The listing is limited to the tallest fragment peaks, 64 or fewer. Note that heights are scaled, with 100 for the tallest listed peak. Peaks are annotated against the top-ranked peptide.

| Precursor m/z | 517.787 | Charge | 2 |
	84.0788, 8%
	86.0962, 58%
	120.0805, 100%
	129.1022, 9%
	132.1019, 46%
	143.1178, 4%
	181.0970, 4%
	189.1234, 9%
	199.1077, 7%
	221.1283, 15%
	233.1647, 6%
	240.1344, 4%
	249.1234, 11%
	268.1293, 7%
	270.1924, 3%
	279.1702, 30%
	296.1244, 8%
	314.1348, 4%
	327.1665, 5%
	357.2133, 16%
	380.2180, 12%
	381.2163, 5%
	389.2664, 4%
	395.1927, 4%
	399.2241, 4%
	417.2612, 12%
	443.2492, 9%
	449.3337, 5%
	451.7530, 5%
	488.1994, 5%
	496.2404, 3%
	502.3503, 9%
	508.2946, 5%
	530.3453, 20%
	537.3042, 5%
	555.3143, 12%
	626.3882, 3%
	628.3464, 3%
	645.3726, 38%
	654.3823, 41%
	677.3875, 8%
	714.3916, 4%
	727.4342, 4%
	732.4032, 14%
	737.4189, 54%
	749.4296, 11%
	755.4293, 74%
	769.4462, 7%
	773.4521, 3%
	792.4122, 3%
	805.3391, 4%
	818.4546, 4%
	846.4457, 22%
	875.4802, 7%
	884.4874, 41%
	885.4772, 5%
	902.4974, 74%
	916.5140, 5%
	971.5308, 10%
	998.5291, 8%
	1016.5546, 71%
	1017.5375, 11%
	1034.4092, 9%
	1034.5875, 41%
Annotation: 120.0805: immonium F | 86.0962: immonium L/I | 132.1019: y1 | 645.3726: b5 | 846.4457: b7 | 530.3453: b4 | 732.4032: b6 | 417.2612: b3 | 502.3503: a4 | 189.1234: y2 | 488.1994: y5-NH3 | 818.4546: a7 | 389.2664: a3 | 714.3916: b6-H2O | 270.1924: b2 | 628.3464: b5-NH3
Likeliest peptide: RLFLDSNGL, 99%
Mods: none; Calculated mass: 1033.5556 Da; Explained intensity: 33%; Bonds covered: 7 of 8; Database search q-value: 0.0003; Protein match: Ceroid-lipofuscinosis neuronal protein 6 (CLN6, Q9NWW5); Order taken from the database: R1-L2

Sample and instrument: The sample originates from Homo sapiens. The sample: run type: fraction series; strain: SK-N-MC expressing HLA-A*02:01; material: cells; health: Ewing sarcoma; treatment: untreated; extract: HLA class I peptides (bb7.2 immunoprecipitation); fraction: 5. The samples were not digested with a protease. Data were collected on Orbitrap Fusion.